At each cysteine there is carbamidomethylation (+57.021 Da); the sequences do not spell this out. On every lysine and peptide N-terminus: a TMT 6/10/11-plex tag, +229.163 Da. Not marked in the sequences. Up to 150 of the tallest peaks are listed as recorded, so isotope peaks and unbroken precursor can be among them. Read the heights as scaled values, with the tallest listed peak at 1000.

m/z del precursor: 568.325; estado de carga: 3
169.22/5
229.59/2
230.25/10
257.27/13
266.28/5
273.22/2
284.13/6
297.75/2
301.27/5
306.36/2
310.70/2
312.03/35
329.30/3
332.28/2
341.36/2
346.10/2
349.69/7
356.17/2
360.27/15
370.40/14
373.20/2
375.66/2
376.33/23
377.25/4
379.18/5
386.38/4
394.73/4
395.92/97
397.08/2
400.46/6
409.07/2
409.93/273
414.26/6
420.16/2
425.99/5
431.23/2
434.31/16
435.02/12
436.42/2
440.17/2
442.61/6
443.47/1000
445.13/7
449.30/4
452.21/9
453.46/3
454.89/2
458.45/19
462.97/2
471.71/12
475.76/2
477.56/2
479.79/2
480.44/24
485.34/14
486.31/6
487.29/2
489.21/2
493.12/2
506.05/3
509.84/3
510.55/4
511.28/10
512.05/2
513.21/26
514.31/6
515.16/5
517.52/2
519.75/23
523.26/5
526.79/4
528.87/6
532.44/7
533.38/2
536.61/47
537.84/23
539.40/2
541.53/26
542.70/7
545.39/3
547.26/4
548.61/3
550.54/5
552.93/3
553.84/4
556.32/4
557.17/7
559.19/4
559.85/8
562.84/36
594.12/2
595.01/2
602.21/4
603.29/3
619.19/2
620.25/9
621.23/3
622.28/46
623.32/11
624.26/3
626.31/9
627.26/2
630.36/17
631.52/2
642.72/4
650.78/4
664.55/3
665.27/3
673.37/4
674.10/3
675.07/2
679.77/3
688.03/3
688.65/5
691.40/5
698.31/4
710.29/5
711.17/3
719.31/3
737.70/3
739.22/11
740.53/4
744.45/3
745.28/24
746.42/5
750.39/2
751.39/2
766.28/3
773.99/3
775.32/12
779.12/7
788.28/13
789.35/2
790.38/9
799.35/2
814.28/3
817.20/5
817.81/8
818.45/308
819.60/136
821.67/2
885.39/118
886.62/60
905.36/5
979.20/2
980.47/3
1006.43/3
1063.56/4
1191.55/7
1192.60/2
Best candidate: ALAHPVPPAPAPAHQ
Reliability: 0.90
Competing matches: none in contention
Elemental formula: C76[13C]4H124N21[15N]O19
Theoretical neutral mass: 1701.9518 Da
Explained intensity: 66%
Bond coverage: 3 of 14
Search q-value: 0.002
Taxon: Paratrimastix pyriformis
Precursor neutral mass: 1701.953 Da
Fragment ions: b6++ = 409.93 | y9++ = 443.47 | b14+++ = 519.75 | y11++ = 541.53 | b4+ = 622.28 | b4+ 13C = 623.32 | b6+ = 818.45 | b6+ 13C = 819.60 | y9+ = 885.39

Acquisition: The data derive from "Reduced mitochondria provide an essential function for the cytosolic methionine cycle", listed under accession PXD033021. Taxon: Paratrimastix pyriformis. Conditions of this sample: material: cells; tmt channels: differential centrifugation subcellular fractions (LOPIT). The peptides come from proteins digested with trypsin. Measured on Orbitrap Fusion (CID). MS2 resolution: low (0.5 m/z tolerance).